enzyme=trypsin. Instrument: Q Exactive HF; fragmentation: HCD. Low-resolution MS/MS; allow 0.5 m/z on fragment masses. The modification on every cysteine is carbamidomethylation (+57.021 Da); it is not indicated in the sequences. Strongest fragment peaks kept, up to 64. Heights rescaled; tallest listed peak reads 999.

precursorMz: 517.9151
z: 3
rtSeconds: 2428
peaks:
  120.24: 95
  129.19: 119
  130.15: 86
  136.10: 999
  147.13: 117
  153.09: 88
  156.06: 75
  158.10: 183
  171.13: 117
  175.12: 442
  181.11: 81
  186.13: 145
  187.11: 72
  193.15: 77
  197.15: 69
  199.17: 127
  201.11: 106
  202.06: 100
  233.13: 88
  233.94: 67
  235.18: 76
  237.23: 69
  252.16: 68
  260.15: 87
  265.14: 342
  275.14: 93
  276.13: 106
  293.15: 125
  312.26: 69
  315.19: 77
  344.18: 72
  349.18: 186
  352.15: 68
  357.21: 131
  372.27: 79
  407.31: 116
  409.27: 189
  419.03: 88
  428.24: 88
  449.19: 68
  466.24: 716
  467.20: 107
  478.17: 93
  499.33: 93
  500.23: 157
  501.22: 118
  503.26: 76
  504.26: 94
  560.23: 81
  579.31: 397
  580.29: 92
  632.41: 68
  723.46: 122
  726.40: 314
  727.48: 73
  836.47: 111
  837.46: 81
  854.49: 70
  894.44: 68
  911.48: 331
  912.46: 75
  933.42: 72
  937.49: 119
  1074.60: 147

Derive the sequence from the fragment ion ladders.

Precursor (3+) at m/z 517.9151: neutral mass 1550.723 Da.

y ladder, read from the C-terminal end, beginning with water plus a proton (19.018):
y1 175.12: +156.10 = R
y2 312.26: +137.14 = H
y3 409.27: +97.01 = P
y4 466.24: +56.97 = G
y5 579.31: +113.07 = L/I
y6 726.40: +147.09 = F
y7 854.49: +128.09 = K/Q
y8 911.48: +56.99 = G
y9 1074.60: +163.12 = Y
Difference between MH+ and the last y ion: 477.13 = an open gap

Here is the b series, read from the N-terminus and starting from a proton (1.007):
b2 293.15: +292.14 = a gap that could be E + Y
b3 407.31: +114.16 = N
b4 478.17: +70.86 = A

Partial sequence: <292.14>NAYG(K/Q)FLGPHR. L = Leu or Ile.

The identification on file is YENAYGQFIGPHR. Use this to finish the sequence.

The gap of 292.14 is YE, calculated 292.106.
Peptide mass: 1550.727 Da (calculated).

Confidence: high
Explained peaks:
imm Y	136.10
y1-17	158.10
y1	175.12
a2	265.14
b2-18	275.14
b2	293.15
y2	312.26
b3	407.31
y3	409.27
y4-17	449.19
y4	466.24
y4+i	467.20
b4	478.17
y5	579.31
y5+i	580.29
y6	726.40
y6+i	727.48
y7	854.49
y8-17	894.44
y8	911.48
y8+i	912.46
y9	1074.60